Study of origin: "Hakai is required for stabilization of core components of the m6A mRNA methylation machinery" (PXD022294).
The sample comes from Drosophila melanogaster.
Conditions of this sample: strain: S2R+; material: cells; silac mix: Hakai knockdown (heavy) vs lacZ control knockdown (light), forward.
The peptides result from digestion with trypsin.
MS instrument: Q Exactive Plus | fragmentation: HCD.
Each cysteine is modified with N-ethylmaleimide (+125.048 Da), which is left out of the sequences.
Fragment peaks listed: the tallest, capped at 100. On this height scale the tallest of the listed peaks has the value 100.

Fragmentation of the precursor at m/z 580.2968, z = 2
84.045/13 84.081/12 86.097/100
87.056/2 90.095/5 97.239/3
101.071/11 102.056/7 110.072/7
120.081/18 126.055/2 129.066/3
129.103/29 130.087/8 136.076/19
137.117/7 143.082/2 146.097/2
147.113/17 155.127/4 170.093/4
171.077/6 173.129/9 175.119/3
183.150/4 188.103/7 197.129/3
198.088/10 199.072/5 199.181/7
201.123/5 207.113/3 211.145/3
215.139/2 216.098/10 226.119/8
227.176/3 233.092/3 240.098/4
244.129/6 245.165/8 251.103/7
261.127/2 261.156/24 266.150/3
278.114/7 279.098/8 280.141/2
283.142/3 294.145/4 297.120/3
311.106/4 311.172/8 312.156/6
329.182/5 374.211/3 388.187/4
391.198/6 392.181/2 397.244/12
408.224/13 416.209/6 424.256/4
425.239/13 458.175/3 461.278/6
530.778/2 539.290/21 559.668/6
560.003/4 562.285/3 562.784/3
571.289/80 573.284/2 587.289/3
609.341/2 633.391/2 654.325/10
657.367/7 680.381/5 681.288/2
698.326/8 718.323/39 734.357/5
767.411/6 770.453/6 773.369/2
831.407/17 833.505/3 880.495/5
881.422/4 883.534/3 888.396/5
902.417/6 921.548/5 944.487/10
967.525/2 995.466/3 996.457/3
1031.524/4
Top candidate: QSLIM(+15.99)YFNK, probability 99%
Modified residues: oxidation on M5
Molecular formula: C53H82N12O15S
Mass error: +4.1 ppm
Matched intensity: 69%
Backbone bonds with an ion: 8 of 8
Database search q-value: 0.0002
Measured neutral mass: 1158.579 Da
Residues the ladder does not order: none
Labelled peaks:
imm. Q-NH3 84.045
imm. K-NH3 84.081
imm. L/I 86.097
imm. N 87.056
a1 101.071
imm. F 120.081
y1-H2O 129.103
y1-NH3 130.087
imm. Y 136.076
y1 147.113
int. SL-CO 173.129
a2 188.103
b2-H2O 198.088
b2-NH3 199.072
int. LI-CO 199.181
int. SL 201.123
b2 216.098
int. LI 227.176
y2-NH3 244.129
int. IM(+15.99) 261.127
y2 261.156
int. M(+15.99)Y 311.106
b3-H2O 311.172
b3-NH3 312.156
b3 329.182
int. LIM(+15.99) 374.211
y3-NH3 391.198
y3 408.224
y6^2+ 416.209
b4-H2O 424.256
b4-NH3 425.239
int. M(+15.99)YF 458.175
y4 571.289
y5-CH4SO 654.325
y5 718.323
b6-H2O 734.357
y6-CH4SO 767.411
y6 831.407
y7-CH4SO 880.495
b7-H2O 881.422
y7 944.487
y8-CH4SO 967.525
b8-H2O 995.466
b8-NH3 996.457
y8 1031.524